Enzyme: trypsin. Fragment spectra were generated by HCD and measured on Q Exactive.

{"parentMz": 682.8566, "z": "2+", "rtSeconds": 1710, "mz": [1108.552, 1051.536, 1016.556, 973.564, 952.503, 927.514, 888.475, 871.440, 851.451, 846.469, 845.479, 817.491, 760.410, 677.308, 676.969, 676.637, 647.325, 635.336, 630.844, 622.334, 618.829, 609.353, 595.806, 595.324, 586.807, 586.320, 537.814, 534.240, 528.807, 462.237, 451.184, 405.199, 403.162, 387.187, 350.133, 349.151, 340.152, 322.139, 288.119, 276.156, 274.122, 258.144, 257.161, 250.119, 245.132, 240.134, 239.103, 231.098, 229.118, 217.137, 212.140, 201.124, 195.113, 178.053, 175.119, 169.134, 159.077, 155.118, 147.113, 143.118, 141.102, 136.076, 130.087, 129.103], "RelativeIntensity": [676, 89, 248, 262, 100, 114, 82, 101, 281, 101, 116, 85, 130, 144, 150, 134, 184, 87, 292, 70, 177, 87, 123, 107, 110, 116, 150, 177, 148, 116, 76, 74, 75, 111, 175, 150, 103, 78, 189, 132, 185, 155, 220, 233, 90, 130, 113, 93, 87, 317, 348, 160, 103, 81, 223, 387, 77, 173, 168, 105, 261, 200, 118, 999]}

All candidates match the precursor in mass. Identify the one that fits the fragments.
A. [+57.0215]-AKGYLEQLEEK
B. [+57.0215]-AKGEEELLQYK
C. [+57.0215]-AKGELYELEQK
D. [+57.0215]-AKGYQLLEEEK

[+57.0215]-AKGYQLLEEEK, option D.

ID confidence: probable
Annotation: {"y1": 147.11, "y2": 276.16, "y3": 405.20, "y4": 534.24, "y5": 647.33, "y6": 760.41, "y7": 888.48, "y8": 1051.54, "y9": 1108.55, "y10 2+": 618.83, "b2": 257.16, "y1-H2O": 129.10, "y1-NH3": 130.09, "y2-H2O": 258.14, "y3-H2O": 387.19, "y7-NH3": 871.44, "b2-NH3": 240.13, "int(GYQ)": 349.15, "int(GYQL)": 462.24, "immonium Y": 136.08}